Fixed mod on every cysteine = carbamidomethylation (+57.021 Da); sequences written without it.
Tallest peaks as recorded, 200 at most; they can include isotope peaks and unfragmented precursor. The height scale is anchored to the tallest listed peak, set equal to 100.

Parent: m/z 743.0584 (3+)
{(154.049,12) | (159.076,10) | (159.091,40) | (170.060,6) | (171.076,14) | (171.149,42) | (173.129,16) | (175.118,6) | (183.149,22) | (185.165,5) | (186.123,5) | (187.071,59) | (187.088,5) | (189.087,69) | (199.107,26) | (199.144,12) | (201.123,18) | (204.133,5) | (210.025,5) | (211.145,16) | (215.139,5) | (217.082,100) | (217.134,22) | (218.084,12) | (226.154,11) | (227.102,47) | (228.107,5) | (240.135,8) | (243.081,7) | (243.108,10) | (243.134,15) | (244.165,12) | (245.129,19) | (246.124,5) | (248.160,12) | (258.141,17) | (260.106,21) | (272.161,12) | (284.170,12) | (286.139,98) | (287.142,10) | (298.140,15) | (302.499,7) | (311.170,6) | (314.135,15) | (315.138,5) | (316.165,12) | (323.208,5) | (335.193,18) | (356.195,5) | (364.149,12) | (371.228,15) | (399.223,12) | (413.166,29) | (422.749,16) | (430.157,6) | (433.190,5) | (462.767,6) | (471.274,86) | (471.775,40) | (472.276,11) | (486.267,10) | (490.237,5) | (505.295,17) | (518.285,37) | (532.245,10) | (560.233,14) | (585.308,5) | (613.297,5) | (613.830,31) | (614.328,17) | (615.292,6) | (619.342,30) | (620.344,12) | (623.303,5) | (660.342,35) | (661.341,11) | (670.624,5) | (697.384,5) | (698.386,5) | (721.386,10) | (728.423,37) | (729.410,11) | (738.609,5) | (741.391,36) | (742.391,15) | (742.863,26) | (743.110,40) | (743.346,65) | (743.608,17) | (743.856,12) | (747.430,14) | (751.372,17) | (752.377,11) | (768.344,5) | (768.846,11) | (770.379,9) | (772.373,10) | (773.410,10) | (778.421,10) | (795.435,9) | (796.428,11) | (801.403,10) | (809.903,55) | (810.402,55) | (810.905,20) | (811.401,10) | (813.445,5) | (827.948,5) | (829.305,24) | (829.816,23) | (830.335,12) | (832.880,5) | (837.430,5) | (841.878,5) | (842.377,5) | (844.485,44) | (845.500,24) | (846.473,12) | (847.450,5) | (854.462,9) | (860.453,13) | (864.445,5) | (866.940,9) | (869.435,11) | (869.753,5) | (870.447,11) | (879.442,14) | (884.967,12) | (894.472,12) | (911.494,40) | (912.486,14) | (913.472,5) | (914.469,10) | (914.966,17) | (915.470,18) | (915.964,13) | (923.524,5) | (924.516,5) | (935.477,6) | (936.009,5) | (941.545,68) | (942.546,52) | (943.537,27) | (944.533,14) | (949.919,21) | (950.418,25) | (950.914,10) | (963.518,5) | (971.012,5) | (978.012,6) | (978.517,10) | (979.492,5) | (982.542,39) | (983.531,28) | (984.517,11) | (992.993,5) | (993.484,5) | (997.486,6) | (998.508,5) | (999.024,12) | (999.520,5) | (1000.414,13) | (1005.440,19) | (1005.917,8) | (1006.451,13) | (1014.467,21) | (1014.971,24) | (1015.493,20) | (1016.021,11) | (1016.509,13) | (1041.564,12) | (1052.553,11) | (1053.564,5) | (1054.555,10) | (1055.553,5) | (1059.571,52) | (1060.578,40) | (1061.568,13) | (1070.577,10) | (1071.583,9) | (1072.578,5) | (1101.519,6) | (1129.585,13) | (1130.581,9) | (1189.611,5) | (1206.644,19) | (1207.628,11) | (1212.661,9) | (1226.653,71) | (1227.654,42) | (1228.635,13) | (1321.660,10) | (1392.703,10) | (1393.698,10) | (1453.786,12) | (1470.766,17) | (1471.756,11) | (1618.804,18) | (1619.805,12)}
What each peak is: 159.08 [a2], 187.07 [b2], 258.14 [a3], 284.17 [y2], 286.14 [b3], 287.14 [b3 isotope], 298.14 [internal PEA], 356.20 [y6-NH3^2+], 371.23 [a4], 399.22 [b4], 413.17 [internal PEAN[Deamidated]], 518.29 [y4], 560.23 [internal PEAN[Deamidated]F], 623.30 [internal PLPEAN[Deamidated]], 728.42 [y6], 801.40 [y14-NH3^2+], 809.90 [y14^2+], 810.40 [y14^2+ isotope], 810.91 [y14^2+ 2nd isotope], 811.40 [y14^2+ 3rd isotope], 914.97 [y16^2+], 915.47 [y16^2+ isotope], 915.96 [y16^2+ 2nd isotope], 1041.56 [y9-H2O], 1059.57 [y9], 1060.58 [y9 isotope], 1189.61 [y10-NH3], 1206.64 [y10], 1321.66 [y11], 1392.70 [y12], 1393.70 [y12 isotope], 1618.80 [y14], 1619.81 [y14 isotope]
Assignment: GEVLPLPEAN[Deamidated]FPSFPLPHHK (confidence 98%)
Chemical formula: C106H155N25O28
Calculated mass: 2226.1473 Da
Precursor mass error: +2.7 ppm
Matched intensity: 23%
Bond coverage: 11 of 19
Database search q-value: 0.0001
Order not fixed by the main ion series: G1-E2, P5-L6, P7-E8, P12-F14, P15-L16, P17-H18, H19-K20

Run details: This one is from Homo sapiens. The enzyme used for digestion was trypsin. The peptides were measured on Q Exactive HF.